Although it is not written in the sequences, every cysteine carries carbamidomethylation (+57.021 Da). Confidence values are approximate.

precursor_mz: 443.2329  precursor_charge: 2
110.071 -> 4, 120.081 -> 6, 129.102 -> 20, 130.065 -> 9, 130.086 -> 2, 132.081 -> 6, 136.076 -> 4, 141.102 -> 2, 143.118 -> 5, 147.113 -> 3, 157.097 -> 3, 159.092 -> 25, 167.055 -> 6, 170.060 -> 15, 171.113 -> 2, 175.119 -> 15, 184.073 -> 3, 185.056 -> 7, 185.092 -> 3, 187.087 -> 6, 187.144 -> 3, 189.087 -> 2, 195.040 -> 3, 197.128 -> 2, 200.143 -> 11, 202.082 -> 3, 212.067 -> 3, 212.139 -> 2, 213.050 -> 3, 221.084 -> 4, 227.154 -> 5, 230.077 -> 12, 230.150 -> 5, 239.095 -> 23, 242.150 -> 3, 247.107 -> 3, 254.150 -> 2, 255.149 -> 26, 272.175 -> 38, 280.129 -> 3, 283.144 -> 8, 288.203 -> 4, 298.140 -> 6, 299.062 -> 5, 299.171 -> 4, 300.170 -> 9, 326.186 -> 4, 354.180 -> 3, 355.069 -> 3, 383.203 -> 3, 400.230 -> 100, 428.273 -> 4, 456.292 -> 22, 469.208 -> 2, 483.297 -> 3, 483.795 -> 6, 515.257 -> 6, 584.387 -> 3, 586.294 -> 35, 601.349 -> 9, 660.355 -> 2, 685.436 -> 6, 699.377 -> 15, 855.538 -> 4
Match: WLADPAGR (confidence 99%)
Error: +0.9 ppm | Matched intensity: 43% | Cleavages seen: 5 of 7 | From protein: Eukaryotic translation initiation factor 3 subunit B (PRT1, A0A0F7SQ31) | Residues: 148-155 | Protein's organism: Phaffia rhodozyma | Observed mass: 884.451 Da | Order taken from the database: P5-G7
Assigned peaks: 400.230 [y4], 272.175 [a2], 586.294 [y6], 159.092 [imm. W], 699.377 [y7], 175.119 [y1], 300.170 [b2], 515.257 [y5], 383.203 [y4-NH3]

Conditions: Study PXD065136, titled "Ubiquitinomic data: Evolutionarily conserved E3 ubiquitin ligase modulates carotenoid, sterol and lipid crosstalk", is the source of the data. Taxon: Phaffia rhodozyma. enzyme=trypsin. Instrument = Q Exactive HF-X; fragmentation = HCD.